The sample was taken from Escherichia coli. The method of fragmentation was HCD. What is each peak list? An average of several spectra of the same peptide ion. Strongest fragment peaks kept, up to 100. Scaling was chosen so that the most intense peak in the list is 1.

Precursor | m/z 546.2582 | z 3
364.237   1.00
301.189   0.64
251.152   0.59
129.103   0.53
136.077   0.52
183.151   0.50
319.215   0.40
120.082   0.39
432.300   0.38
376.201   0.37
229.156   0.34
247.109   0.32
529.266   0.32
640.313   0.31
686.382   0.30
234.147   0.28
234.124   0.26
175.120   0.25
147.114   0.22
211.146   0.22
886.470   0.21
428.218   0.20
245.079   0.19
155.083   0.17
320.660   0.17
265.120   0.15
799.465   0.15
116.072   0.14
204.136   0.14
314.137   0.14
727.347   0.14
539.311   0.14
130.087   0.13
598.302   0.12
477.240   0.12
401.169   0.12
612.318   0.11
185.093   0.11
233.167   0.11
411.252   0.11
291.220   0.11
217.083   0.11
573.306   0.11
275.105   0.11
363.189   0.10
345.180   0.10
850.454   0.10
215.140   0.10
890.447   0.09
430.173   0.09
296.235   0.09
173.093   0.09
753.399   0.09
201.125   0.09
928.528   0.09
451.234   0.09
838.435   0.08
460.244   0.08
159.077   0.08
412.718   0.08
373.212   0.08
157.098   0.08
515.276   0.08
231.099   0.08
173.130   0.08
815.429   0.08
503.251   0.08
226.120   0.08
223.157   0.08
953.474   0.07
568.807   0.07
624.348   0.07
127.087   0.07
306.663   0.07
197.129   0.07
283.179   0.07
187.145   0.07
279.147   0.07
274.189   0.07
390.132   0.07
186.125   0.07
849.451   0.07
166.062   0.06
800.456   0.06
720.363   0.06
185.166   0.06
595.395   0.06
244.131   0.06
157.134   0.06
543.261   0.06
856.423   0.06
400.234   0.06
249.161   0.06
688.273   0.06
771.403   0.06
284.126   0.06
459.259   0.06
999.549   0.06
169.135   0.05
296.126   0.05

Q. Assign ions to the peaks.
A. 175.120 [y1]; 274.189 [y2]; 411.252 [y3]; 539.311 [y4]; 686.382 [y5]; 799.465 [y6]; 400.234 [y6 2+]; 928.528 [y7]; 515.276 [y8 2+]; 503.251 [y12 3+]; 275.105 [b2-H2O]; 390.132 [b3-H2O]; 265.120 [a2]; 120.082 [immonium F]; 136.077 [immonium Y]; 800.456 [y6 13C]

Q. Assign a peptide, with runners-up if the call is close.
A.
- EYDEATELFQHVR, 99%